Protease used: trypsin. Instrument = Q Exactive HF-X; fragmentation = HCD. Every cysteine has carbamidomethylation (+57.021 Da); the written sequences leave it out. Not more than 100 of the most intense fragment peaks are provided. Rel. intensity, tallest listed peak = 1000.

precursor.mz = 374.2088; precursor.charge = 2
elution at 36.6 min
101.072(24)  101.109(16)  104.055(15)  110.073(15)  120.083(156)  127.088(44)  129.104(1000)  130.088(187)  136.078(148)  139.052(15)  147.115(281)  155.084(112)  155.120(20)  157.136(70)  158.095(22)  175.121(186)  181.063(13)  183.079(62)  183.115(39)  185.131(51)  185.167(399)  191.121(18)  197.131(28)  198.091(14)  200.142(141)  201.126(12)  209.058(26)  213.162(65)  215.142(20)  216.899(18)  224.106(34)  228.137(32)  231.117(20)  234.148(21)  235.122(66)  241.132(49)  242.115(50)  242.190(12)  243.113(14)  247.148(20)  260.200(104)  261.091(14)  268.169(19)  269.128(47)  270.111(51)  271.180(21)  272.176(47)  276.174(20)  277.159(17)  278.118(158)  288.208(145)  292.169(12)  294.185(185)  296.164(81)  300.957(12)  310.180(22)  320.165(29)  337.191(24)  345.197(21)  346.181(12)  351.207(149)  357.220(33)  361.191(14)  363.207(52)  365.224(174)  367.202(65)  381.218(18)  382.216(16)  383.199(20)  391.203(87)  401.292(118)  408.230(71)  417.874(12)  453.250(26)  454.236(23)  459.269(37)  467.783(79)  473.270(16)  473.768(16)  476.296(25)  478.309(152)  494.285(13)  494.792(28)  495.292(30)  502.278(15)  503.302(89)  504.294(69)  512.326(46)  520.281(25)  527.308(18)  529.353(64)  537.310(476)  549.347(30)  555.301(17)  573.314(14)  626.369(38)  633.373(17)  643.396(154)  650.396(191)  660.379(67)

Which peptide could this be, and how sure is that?
N(-nh3)TALAFK
Posterior probability: 90%

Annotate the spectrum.
m/z 101.109: imm K
m/z 120.083: imm F
m/z 129.104: y1-H2O
m/z 130.088: y1-NH3
m/z 147.115: y1
m/z 181.063: b2-H2O
m/z 242.115: a3
m/z 270.111: b3
m/z 276.174: y2-H2O
m/z 277.159: y2-NH3
m/z 294.185: y2
m/z 357.220: TALA internal
m/z 365.224: y3
m/z 383.199: b4
m/z 454.236: b5
m/z 478.309: y4
m/z 549.347: y5
m/z 633.373: y6-NH3
m/z 650.396: y6

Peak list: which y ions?
y1, y2, y3, y4, y5 and y6.

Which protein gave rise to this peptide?
Large ribosomal subunit protein uL10 (rplJ, A0A2R7ZTL2, Carnobacterium divergens), residues 150 to 156.